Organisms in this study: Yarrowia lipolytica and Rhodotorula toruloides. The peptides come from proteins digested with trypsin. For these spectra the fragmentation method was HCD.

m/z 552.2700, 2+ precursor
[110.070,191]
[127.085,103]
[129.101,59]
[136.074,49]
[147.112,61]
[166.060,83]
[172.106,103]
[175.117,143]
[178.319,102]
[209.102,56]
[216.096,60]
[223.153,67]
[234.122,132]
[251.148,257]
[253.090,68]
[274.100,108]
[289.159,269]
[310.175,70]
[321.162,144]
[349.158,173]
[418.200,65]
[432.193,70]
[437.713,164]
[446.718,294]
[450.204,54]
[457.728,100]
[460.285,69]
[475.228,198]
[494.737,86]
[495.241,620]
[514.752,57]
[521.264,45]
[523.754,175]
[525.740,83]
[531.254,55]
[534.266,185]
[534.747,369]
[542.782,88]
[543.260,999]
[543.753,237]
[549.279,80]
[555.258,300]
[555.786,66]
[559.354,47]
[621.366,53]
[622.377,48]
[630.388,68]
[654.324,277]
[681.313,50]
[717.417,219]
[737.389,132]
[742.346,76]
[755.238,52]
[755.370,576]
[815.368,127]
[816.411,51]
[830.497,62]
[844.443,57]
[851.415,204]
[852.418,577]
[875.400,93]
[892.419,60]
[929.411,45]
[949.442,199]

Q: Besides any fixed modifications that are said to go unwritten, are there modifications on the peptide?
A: No, none to report.

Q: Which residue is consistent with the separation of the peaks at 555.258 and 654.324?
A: The observed gap, 99.066, agrees with the residue mass of valine (V), 99.068.

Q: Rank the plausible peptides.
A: GPGHTVHENR
Match probability: 99%

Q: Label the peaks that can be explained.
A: imm(H) 110.070 | a2+ 127.085 | y1+ 175.117 | y2+ 289.159 | a4+ 321.162 | b4+ 349.158 | y3+ 418.200 | b5-H2O+ 432.193 | y7-H2O++ 437.713 | y7++ 446.718 | b5+ 450.204 | y8++ 475.228 | y9-H2O++ 514.752 | y9++ 523.754 | parent-H2O++ 543.260 | parent-NH3++ 543.753 | y4+ 555.258 | y5+ 654.324 | y6+ 755.370 | b8+ 815.368 | y7-NH3+ 875.400 | b9+ 929.411 | y8+ 949.442

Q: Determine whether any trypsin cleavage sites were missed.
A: None.

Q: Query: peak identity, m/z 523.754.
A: m/z 523.754 corresponds to y9++, i.e. the last 9 residues (PGHTVHENR), charge 2+.

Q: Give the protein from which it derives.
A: BY PROTMAP: gi|472582001|gb|EMS19709.1| ubiquitin-conjugating enzyme E2 variant [Rhodosporidium toruloides NP11] gi|647395050|emb|CDR36286.1| RHTO0S01e18316g1_1 [Rhodosporidium toruloides] (FGENESH: predicted gene_1.827, A0A0K3CCS3, Rhodotorula toruloides), residues 47 to 56 (not unique: other genes encoding it, 3).

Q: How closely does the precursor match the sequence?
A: From the calculated m/z, 552.2707, an error of -1.2 ppm follows.